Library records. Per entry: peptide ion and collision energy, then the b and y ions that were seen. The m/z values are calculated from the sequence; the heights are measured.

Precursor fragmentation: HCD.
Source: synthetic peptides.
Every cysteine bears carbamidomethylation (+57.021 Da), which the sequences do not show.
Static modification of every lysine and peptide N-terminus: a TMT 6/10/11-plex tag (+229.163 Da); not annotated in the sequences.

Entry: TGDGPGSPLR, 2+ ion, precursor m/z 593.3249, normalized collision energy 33
175.119 : 360 = y1
331.218 : 80 = b1
385.256 : 60 = y3
388.239 : 30 = b2
472.288 : 20 = y4
503.266 : 1000 = b3
560.288 : 70 = b4
626.362 : 60 = y6
683.383 : 910 = y7
714.362 : 60 = b6
798.410 : 20 = y8
801.394 : 210 = b7
855.432 : 70 = y9
1011.531 : 100 = b9

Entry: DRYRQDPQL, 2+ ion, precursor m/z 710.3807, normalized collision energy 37
260.160 : 10 = y2
345.197 : 50 = b1
357.213 : 90 = y3
410.735 : 50 = b4++
474.764 : 50 = b5++
501.298 : 10 = b2
532.278 : 1000 = b6++
538.286 : 40 = y8++
644.833 : 20 = b8++
1063.548 : 20 = b6

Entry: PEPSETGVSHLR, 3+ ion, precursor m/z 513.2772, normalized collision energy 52
175.119 : 350 = y1
213.135 : 70 = y3++
256.651 : 30 = y4++
288.203 : 170 = y2
327.223 : 30 = b1
425.262 : 90 = y3
456.266 : 1000 = b2
512.294 : 230 = y4
553.318 : 60 = b3
611.362 : 50 = y5
640.350 : 120 = b4
668.384 : 110 = y6
870.441 : 10 = b6
927.462 : 10 = b7

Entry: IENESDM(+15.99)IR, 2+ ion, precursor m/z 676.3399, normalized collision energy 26
175.119 : 500 = y1
343.254 : 250 = b1
435.238 : 750 = y3
472.297 : 250 = b2
715.382 : 250 = b4
917.441 : 1000 = b6
1064.477 : 250 = b7

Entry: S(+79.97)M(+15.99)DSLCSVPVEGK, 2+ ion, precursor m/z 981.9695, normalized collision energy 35
376.276 : 110 = y1
397.169 : 80 = b1
433.297 : 370 = y2
562.340 : 210 = y3
659.231 : 40 = b3
661.408 : 30 = y4
758.461 : 1000 = y5
944.561 : 50 = y7
1104.592 : 80 = y8
1217.676 : 30 = y9
1304.708 : 80 = y10
1419.735 : 10 = y11

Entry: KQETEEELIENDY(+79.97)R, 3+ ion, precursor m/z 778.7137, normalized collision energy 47
175.119 : 320 = y1
294.218 : 60 = b1++
358.247 : 80 = b2++
418.149 : 1000 = y2
422.768 : 210 = b3++
473.292 : 110 = b4++
533.176 : 40 = y3
537.813 : 270 = b5++
587.428 : 60 = b1
602.335 : 310 = b6++
647.219 : 60 = y4
666.856 : 270 = b7++
715.487 : 10 = b2
723.398 : 40 = b8++
776.261 : 20 = y5
844.529 : 20 = b3
889.345 : 30 = y6
1002.429 : 20 = y7
1074.620 : 20 = b5
1203.662 : 20 = b6
1332.705 : 20 = b7

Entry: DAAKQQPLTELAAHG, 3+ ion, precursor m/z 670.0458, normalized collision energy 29
213.098 : 1000 = y2
284.135 : 240 = y3
345.197 : 280 = b1
355.172 : 80 = y4
416.234 : 80 = b2
422.768 : 80 = b4++
468.257 : 80 = y5
486.798 : 80 = b5++
550.827 : 760 = b6++
599.353 : 80 = b7++
655.895 : 280 = b8++
706.419 : 160 = b9++
770.940 : 920 = b10++
827.482 : 600 = b11++
863.001 : 920 = b12++
898.520 : 800 = b13++
908.484 : 80 = y9
1100.646 : 40 = b6

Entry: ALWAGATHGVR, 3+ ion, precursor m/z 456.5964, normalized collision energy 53
175.119 : 230 = y1
234.638 : 80 = y4++
274.187 : 20 = y2
301.207 : 1000 = b1
331.209 : 220 = y3
414.291 : 510 = b2
468.268 : 60 = y4
569.315 : 20 = y5
600.371 : 90 = b3
671.408 : 30 = b4
697.374 : 10 = y7
728.429 : 20 = b5

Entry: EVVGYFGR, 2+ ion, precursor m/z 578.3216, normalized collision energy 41
175.119 : 410 = y1
232.140 : 90 = y2
359.213 : 600 = b1
379.209 : 70 = y3
458.281 : 460 = b2
542.272 : 60 = y4
557.350 : 320 = b3
599.294 : 200 = y5
614.371 : 1000 = b4
698.362 : 180 = y6
777.434 : 410 = b5
797.430 : 490 = y7